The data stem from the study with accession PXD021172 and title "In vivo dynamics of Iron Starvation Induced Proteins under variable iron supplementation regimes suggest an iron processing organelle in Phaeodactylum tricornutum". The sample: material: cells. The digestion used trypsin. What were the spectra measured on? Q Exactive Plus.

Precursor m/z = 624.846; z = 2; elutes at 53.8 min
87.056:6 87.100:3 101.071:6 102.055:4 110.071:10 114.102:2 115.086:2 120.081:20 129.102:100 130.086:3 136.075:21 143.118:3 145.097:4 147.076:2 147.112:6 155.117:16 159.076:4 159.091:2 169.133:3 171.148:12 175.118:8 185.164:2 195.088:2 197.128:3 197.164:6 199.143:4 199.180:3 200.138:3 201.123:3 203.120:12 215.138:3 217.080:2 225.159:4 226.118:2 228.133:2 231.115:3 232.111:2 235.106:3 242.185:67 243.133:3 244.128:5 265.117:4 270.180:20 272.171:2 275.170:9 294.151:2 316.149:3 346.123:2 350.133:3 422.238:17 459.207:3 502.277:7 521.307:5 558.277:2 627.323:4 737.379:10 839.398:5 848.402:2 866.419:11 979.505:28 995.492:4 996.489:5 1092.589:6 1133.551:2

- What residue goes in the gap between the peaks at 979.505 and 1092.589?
  The spacing comes out at 113.084. That corresponds to leucine or isoleucine (L/I), residue mass 113.084.

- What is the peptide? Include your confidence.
  * [+57.0215]-VLLESEVFGAK | fairly high

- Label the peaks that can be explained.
  102.055: Imm-E, 120.081: Imm-F, 129.102: a1, 130.086: y1-NH3, 147.112: y1, 200.138: y2-H2O, 201.123: y2-NH3, 215.138: internal LE-CO, 217.080: internal ES, 242.185: a2, 243.133: internal LE, 270.180: b2, 275.170: y3, 316.149: internal SEV, 346.123: internal ESE, 422.238: y4, 459.207: internal LESE, 521.307: y5, 737.379: y7, 866.419: y8, 979.505: y9, 1092.589: y10

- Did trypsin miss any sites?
  No site was missed.